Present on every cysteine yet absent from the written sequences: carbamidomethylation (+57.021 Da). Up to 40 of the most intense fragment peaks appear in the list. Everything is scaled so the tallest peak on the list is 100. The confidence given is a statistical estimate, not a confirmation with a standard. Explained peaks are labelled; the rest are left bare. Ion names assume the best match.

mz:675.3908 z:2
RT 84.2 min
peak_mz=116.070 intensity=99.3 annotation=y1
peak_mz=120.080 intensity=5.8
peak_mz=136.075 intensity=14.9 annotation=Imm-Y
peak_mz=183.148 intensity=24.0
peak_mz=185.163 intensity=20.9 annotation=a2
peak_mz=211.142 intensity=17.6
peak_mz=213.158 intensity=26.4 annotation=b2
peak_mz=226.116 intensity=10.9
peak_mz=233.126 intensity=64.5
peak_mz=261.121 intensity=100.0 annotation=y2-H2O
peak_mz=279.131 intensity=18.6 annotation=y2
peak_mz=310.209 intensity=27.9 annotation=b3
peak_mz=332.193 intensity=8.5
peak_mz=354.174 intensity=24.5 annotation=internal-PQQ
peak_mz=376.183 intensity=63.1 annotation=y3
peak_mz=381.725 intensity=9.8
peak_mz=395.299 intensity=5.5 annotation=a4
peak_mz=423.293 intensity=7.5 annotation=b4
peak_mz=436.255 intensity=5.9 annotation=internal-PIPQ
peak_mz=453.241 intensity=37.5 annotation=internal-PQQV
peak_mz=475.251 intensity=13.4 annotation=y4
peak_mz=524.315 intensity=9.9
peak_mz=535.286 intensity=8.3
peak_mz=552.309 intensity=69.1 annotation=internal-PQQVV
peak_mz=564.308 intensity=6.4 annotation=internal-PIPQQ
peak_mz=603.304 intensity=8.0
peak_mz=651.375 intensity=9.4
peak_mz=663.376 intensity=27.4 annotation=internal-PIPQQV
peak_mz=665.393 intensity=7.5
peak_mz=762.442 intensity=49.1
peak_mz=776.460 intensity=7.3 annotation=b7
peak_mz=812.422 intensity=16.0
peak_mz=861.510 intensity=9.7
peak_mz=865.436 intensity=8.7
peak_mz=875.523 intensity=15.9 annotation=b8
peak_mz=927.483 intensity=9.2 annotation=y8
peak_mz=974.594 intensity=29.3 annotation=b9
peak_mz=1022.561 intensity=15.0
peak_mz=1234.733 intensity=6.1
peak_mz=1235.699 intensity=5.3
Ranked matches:
#1 VLPIPQQVVPYP (confidence 99%)
Molecular formula: C66H104N14O16
Mass error: -6.2 ppm
Explained intensity: 68%
Cleavages seen: 8 of 11
Taxon: Homo sapiens
Specificity: one end was not made by the enzyme

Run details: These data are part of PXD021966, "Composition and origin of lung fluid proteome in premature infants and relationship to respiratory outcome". The sample originates from Homo sapiens. Sample details: material: tracheal aspirate; clinical group: intubated premature infant with lung injury. The sample was digested using trypsin. Spectra were acquired by HCD fragmentation; the instrument was Q Exactive.